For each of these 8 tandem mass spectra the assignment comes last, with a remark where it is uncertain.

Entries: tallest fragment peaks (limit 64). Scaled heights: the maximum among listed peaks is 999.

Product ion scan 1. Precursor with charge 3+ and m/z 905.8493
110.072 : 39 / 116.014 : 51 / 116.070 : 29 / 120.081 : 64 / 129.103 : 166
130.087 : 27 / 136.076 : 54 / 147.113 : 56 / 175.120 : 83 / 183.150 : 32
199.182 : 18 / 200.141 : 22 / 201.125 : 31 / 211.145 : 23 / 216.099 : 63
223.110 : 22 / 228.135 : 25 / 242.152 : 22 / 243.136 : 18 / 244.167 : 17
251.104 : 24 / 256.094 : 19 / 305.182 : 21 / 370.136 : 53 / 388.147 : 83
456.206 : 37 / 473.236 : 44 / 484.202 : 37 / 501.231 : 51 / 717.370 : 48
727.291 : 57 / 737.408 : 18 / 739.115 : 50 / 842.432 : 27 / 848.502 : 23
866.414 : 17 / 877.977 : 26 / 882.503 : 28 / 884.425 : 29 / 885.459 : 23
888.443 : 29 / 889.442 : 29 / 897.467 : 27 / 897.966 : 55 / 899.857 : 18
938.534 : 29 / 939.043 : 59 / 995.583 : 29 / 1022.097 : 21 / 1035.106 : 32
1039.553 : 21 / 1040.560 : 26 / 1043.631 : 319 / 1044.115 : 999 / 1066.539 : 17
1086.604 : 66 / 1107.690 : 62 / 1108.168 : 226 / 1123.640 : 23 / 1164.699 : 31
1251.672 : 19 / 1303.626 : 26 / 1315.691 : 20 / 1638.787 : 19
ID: GDTNIKPILQVIN[Deamidated]IRPITTGNSPPR [doubtful, 35%] / GDTNIKPILQ[Deamidated]VINIRPITTGNSPPR [doubtful, 20%] / GDTNIKPILQVINIRPITTGN[Deamidated]SPPR [doubtful, 20%]
Measured neutral mass: 2714.526 Da
Fragment ions (top candidate): 175.120 -> y1, 1039.553 -> y10, 882.503 -> y16(2+), 939.043 -> y17(2+), 995.583 -> y18(2+), 1044.115 -> y19(2+), 1108.168 -> y20(2+), 1164.699 -> y21(2+), 848.502 -> y23(3+), 388.147 -> b4, 501.231 -> b5, 1035.106 -> y19-H2O(2+), 256.094 -> b3-H2O, 370.136 -> b4-H2O, 484.202 -> b5-NH3, 473.236 -> a5, 899.857 -> p-H2O(3+), 183.150 -> internal PI-CO, 200.141 -> internal NI-CO, 211.145 -> internal PI, 216.099 -> internal TN, 228.135 -> internal NI, 242.152 -> internal LQ, 1040.560 -> y10 iso1

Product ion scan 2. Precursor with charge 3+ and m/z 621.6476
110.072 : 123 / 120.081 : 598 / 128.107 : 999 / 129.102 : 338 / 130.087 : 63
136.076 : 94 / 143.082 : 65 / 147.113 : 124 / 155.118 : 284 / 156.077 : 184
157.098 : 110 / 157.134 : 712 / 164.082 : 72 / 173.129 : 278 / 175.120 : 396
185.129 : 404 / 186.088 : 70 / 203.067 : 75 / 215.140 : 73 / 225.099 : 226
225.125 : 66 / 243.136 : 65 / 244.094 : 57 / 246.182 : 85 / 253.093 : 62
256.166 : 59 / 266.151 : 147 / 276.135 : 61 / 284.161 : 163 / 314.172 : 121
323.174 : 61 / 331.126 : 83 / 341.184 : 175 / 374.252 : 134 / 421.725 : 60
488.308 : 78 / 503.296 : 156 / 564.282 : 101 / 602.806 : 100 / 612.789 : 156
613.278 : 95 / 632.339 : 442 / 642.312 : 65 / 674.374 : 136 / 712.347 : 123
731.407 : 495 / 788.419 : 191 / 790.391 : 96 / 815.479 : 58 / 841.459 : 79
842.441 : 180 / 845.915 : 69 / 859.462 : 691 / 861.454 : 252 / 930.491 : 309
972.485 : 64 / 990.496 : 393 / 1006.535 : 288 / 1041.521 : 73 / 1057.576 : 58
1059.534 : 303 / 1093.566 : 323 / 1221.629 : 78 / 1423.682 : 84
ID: [Acetyl]-LQGVSDQSFQVEEAKR [fairly confident, 85%]
Precursor mass error: +2.1 ppm
Protein's organism: Homo sapiens
Measured neutral mass: 1861.921 Da
Fragment ions: 175.120 -> y1, 374.252 -> y3, 503.296 -> y4, 632.339 -> y5, 731.407 -> y6, 859.462 -> y7, 1006.535 -> y8, 1093.566 -> y9, 1221.629 -> y10, 1423.682 -> y12, 712.347 -> y12(2+), 790.391 -> y14(2+), 284.161 -> b2, 341.184 -> b3, 642.312 -> b6, 841.459 -> y7-H2O, 842.441 -> y7-NH3, 421.725 -> y7-NH3(2+), 602.806 -> y10-NH3(2+), 845.915 -> y15-NH3(2+), 266.151 -> b2-H2O, 323.174 -> b3-H2O, 128.107 -> a1, 256.166 -> a2, 129.102 -> internal GV-CO, 157.098 -> internal GV, 186.088 -> internal QG, 203.067 -> internal SD, 244.094 -> internal DQ, 276.135 -> internal FQ, 331.126 -> internal SDQ, 120.081 -> imm. F

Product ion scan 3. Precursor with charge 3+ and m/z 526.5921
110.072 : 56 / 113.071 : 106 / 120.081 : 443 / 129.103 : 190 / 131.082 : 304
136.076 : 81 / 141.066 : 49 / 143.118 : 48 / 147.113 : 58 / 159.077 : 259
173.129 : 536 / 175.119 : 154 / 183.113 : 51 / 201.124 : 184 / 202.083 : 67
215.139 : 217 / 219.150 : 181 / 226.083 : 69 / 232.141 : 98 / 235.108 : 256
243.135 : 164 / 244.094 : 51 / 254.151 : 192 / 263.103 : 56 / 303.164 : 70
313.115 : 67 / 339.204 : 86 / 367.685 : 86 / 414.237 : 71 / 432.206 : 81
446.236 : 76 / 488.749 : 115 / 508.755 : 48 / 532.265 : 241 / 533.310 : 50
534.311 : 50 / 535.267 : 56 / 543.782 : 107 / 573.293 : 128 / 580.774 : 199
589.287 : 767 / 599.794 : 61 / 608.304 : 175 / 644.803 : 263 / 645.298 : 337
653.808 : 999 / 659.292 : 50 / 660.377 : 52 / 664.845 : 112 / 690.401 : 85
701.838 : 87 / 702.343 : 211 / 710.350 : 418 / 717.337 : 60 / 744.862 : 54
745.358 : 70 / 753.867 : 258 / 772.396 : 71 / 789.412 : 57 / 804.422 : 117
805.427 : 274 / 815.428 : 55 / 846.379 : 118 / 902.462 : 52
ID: SIGSDSQGRATAANNK selected as M+1 [tentative, 45%] / SIGSDSQ[Deamidated]GRATAANNK [doubtful, 15%] / SIGSDSQGRATAANN[Deamidated]K [doubtful, 5%]
Measured neutral mass: 1576.754 Da (M+1 peak)
Fragment ions (top candidate): 147.113 -> y1, 131.082 -> y2(2+), 446.236 -> y4, 201.124 -> b2, 129.103 -> y1-H2O, 183.113 -> b2-H2O, 173.129 -> a2

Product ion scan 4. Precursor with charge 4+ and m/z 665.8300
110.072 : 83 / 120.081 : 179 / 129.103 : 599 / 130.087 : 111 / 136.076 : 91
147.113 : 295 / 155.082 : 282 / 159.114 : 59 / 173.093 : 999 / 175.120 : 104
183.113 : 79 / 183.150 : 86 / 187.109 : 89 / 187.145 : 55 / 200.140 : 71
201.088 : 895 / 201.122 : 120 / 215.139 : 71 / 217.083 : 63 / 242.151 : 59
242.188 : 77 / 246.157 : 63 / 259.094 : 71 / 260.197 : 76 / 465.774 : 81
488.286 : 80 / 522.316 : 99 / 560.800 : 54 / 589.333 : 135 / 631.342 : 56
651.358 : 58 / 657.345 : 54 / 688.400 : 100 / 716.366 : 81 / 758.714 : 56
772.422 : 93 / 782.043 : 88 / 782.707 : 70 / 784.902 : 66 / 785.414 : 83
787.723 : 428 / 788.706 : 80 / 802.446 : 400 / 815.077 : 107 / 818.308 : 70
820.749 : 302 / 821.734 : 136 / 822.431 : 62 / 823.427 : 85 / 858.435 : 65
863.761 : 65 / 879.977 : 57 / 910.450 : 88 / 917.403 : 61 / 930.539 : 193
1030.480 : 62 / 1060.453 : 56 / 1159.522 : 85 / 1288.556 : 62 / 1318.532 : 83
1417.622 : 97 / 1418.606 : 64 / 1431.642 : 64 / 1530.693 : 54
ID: AEVSELK[Formyl]C[Carbamidomethyl]GDLEEELKNVTNNLK [tentative, 55%] / AEVS[Formyl]ELKC[Carbamidomethyl]GDLEEELKNVTNNLK [doubtful, 30%]
Protein's organism: Homo sapiens
Measured neutral mass: 2659.291 Da
Fragment ions (top candidate): 147.113 -> y1, 260.197 -> y2, 488.286 -> y4, 589.333 -> y5, 688.400 -> y6, 802.446 -> y7, 930.539 -> y8, 465.774 -> y8(2+), 522.316 -> y9(2+), 651.358 -> y11(2+), 772.422 -> y13(2+), 858.435 -> y15(2+), 758.714 -> y19(3+), 787.723 -> y20(3+), 820.749 -> y21(3+), 863.761 -> y22(3+), 201.088 -> b2, 785.414 -> b7, 129.103 -> y1-H2O, 130.087 -> y1-NH3, 242.188 -> y2-H2O, 173.093 -> a2, 159.114 -> internal VS-CO, 183.113 -> internal VT-H2O, 187.109 -> internal VS, 201.122 -> internal VT, 217.083 -> internal SE, 259.094 -> internal EE

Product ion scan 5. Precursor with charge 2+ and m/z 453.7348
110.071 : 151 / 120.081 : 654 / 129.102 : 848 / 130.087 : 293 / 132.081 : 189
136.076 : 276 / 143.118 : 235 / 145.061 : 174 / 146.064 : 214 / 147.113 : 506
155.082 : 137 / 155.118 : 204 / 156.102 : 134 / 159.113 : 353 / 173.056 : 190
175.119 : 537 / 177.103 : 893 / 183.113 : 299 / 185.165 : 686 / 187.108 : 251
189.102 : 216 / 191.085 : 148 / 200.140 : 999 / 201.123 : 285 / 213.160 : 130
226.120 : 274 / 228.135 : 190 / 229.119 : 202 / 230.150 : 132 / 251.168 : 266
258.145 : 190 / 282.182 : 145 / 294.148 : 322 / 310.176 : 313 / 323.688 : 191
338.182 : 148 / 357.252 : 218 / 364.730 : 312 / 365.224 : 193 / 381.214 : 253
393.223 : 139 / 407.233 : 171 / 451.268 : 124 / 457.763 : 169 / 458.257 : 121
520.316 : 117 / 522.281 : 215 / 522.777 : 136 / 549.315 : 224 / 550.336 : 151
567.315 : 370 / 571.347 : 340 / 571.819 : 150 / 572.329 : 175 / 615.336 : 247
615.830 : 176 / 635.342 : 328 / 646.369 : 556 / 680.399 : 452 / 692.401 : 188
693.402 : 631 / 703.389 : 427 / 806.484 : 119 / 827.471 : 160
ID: N[Deamidated]GVDLLM[Oxidation]K [fairly confident, 90%]
Precursor mass error: +2.5 ppm
Measured neutral mass: 905.455 Da
Fragment ions: 147.113 -> y1, 294.148 -> y2, 407.233 -> y3, 520.316 -> y4, 635.342 -> y5, 173.056 -> b2, 129.102 -> y1-H2O, 130.087 -> y1-NH3, 230.150 -> y2-CH4SO, 571.347 -> y5-CH4SO, 145.061 -> a2

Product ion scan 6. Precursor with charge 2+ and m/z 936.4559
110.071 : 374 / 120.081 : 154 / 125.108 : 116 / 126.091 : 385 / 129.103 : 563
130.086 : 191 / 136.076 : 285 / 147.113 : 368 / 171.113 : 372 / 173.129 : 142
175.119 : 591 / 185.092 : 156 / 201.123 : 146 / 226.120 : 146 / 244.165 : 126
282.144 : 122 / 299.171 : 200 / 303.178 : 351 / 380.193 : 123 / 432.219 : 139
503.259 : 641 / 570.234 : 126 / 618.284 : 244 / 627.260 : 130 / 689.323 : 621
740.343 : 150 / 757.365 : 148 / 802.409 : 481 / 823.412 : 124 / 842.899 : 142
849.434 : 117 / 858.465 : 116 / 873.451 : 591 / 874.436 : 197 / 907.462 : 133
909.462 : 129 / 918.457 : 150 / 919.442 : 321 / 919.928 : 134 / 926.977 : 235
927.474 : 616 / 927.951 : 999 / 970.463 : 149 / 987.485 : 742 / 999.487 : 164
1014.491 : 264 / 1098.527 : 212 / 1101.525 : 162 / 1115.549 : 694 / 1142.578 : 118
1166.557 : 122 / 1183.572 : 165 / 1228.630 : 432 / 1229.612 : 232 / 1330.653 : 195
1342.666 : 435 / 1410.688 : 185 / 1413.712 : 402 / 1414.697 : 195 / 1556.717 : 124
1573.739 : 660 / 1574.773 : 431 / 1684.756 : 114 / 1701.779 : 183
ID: [Acetyl]-KQC[Carbamidomethyl]ANLQNAIADAEQR [fairly confident, 90%]
Precursor mass error: +0.9 ppm
Protein's organism: Homo sapiens
Measured neutral mass: 1870.897 Da
Fragment ions: 175.119 -> y1, 303.178 -> y2, 432.219 -> y3, 503.259 -> y4, 618.284 -> y5, 689.323 -> y6, 802.409 -> y7, 873.451 -> y8, 987.485 -> y9, 1115.549 -> y10, 1228.630 -> y11, 1342.666 -> y12, 1413.712 -> y13, 1573.739 -> y14, 1701.779 -> y15, 171.113 -> b1, 299.171 -> b2, 757.365 -> b6, 970.463 -> y9-NH3, 1098.527 -> y10-NH3, 1556.717 -> y14-NH3, 1684.756 -> y15-NH3, 842.899 -> y15-NH3(2+), 282.144 -> b2-NH3, 627.260 -> b5-NH3, 740.343 -> b6-NH3, 1166.557 -> b10-NH3, 927.951 -> p-NH3(2+)

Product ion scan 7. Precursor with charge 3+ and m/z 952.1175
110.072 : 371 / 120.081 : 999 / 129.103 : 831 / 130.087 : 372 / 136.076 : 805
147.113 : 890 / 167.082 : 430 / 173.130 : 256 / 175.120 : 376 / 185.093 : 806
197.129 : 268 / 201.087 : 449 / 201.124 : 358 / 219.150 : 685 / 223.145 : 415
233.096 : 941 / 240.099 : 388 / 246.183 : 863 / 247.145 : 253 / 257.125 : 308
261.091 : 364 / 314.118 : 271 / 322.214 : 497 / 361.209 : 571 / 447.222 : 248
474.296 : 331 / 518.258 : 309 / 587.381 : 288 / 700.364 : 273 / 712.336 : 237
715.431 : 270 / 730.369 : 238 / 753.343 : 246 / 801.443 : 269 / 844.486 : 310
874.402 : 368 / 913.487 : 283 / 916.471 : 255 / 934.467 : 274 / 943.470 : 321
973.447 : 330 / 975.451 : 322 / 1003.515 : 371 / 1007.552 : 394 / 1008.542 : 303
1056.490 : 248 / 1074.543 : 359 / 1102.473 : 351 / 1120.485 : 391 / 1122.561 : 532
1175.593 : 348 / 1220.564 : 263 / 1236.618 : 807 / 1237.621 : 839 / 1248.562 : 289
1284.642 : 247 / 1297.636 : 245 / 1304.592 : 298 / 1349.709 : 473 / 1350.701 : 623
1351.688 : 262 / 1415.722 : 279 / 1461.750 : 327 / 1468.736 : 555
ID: EMAEIRDQM[Oxidation]QQQLNDYEQLLDVK selected as M+1 [leaning, 65%] / EMAEIRDQM[Oxidation]QQ[Deamidated]QLNDYEQLLDVK [doubtful, 10%] / EMAEIRDQM[Oxidation]QQQ[Deamidated]LNDYEQLLDVK [doubtful, 5%] / EMAEIRDQM[Oxidation]QQQLN[Deamidated]DYEQLLDVK [doubtful, 5%]
Protein's organism: Homo sapiens
Measured neutral mass: 2853.331 Da (M+1 peak)
Fragment ions (top candidate): 147.113 -> y1, 246.183 -> y2, 361.209 -> y3, 474.296 -> y4, 587.381 -> y5, 715.431 -> y6, 844.486 -> y7, 1007.552 -> y8, 1122.561 -> y9, 1236.618 -> y10, 1349.709 -> y11, 261.091 -> b2, 730.369 -> b6, 973.447 -> b8, 1120.485 -> b9, 1248.562 -> b10, 1304.592 -> b21(2+), 129.103 -> y1-H2O, 130.087 -> y1-NH3, 314.118 -> b3-H2O, 712.336 -> b6-H2O, 1056.490 -> b9-CH4SO, 1102.473 -> b9-H2O, 233.096 -> a2, 136.076 -> imm. Y, 1237.621 -> y10 iso1, 1350.701 -> y11 iso1

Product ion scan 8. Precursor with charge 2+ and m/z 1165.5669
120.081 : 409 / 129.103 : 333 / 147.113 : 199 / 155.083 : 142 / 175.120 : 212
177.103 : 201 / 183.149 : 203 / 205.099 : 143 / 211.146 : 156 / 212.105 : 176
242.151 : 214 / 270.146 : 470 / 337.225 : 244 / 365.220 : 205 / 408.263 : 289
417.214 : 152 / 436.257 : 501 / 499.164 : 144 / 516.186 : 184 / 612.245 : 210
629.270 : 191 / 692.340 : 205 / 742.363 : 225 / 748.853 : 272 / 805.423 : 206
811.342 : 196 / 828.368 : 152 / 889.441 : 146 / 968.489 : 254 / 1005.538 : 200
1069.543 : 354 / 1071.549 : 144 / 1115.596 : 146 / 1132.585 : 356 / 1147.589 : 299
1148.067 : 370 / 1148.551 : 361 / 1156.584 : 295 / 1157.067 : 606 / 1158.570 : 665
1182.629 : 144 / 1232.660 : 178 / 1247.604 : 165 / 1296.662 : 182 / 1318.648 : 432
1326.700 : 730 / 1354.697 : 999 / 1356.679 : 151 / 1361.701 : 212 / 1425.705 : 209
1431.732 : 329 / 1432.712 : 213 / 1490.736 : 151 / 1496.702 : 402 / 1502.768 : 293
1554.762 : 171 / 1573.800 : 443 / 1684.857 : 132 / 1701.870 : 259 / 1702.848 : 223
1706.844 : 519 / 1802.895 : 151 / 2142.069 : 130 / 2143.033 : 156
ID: [Acetyl]-QC[Carbamidomethyl]ANLQAAIADAEQRGEMALK [doubtful, 25%]
Measured neutral mass: 2329.119 Da
Fragment ions: 147.113 -> y1, 1132.585 -> y10, 1247.604 -> y11, 1318.648 -> y12, 1431.732 -> y13, 1502.768 -> y14, 1573.800 -> y15, 1701.870 -> y16, 516.186 -> b4, 629.270 -> b5, 828.368 -> b7, 129.103 -> y1-H2O, 1684.857 -> y16-NH3, 2142.069 -> y20-H2O, 2143.033 -> y20-NH3, 499.164 -> b4-NH3, 612.245 -> b5-NH3, 811.342 -> b7-NH3, 1157.067 -> p-NH3(2+)

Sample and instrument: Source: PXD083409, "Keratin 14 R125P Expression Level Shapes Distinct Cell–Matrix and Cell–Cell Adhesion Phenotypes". The biological source of the sample is Homo sapiens. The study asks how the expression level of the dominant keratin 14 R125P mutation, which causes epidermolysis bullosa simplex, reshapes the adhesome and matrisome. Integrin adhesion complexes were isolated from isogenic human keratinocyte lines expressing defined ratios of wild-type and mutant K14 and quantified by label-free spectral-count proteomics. Sample details: material: integrin adhesion complexes from keratinocytes; time: 72 h culture; extract: DTBP-crosslinked integrin adhesion complex isolation, in-gel trypsin digestion. Protease used: trypsin. What were the spectra measured on? Q Exactive HF.